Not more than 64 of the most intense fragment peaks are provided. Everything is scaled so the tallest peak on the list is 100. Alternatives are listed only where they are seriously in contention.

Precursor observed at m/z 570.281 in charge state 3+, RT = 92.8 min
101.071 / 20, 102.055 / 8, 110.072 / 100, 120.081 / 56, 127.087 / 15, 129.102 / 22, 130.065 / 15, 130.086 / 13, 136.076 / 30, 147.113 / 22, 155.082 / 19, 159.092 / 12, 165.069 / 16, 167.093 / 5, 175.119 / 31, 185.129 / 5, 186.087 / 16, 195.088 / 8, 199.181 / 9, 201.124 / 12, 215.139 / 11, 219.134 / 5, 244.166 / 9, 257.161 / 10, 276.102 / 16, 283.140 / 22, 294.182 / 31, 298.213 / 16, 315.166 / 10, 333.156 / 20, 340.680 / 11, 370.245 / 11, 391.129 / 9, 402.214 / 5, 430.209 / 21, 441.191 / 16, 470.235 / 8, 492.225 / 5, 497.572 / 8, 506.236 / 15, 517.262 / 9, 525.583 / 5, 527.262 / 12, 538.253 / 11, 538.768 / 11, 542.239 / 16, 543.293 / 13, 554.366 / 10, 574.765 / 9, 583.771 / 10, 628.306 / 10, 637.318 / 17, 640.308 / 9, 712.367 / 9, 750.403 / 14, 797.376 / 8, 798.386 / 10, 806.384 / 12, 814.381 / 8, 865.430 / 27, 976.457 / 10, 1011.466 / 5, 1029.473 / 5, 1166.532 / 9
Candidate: PGQFIHTNWTGHGGTV, 0.99
PTMs: none
Formula: C77H109N23O22
Matched intensity: 52%
Protein: 6-phosphogluconate dehydrogenase, decarboxylating (PGD, P52209)
Residues: 461-476
Neutral mass: 1707.821 Da
Residues whose order the peaks leave open: T7-N8, H12-G14, T15-V16
Annotation:
101.07: imm. Q
110.07: imm. H
120.08: imm. F
127.09: a2
155.08: b2
159.09: imm. W
167.09: int GH-CO
186.09: int GQ
195.09: int GH
201.12: y2-H2O
219.13: y2
283.14: b3
315.17: y4-H2O
333.16: int GQF
340.68: b6^2+
402.21: a4
430.21: b4
470.24: y5
506.24: y10-H2O^2+
527.26: y6
543.29: b5
574.77: y11-H2O^2+
583.77: y11^2+
628.31: y7
640.31: y12^2+
797.38: y15-H2O^2+
806.38: y15^2+
814.38: y8
1011.47: y10-H2O
1029.47: y10
1166.53: y11

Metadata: The specimen is from Homo sapiens. Experimental condition: material: stimulated saliva; extract: LysC and trypsin digest; method: nano-LC C18 reversed phase, Q Exactive HF, top12 DDA HCD. Method used for fragmentation: HCD.